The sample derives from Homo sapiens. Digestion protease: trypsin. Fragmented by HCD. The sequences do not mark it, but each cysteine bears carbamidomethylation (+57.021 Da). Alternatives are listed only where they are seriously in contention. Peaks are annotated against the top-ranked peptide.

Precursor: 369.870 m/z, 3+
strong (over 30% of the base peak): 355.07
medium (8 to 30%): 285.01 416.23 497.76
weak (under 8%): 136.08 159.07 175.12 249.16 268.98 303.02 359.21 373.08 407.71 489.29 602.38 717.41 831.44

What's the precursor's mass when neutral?
First m/z − 1.00728, then × 3: 1106.588 Da.

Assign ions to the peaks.
y1 +R 175.12; y3 +WK 489.29; y4 +L 602.38; y5 +D 717.41; y5++ 359.21; y6 +N 831.44; y6++ 416.23; y7++ +Y 497.76; y6-NH3++ 407.71; a2 249.16; imm Y 136.08

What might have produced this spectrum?
LYNDLWKR
Confidence in the match: very high
Next best: none in contention

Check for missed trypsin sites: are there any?
Missed cleavage count: 1; located after K7.

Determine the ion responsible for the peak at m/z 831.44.
m/z 831.44: y6, the last 6 residues (NDLWKR), charge 1+.

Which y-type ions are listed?
y1, y3, y4, y5, y6 and y7.

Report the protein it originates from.
Conserved oligomeric Golgi complex subunit 5 (COG5, Q9UP83), residues 419 to 426.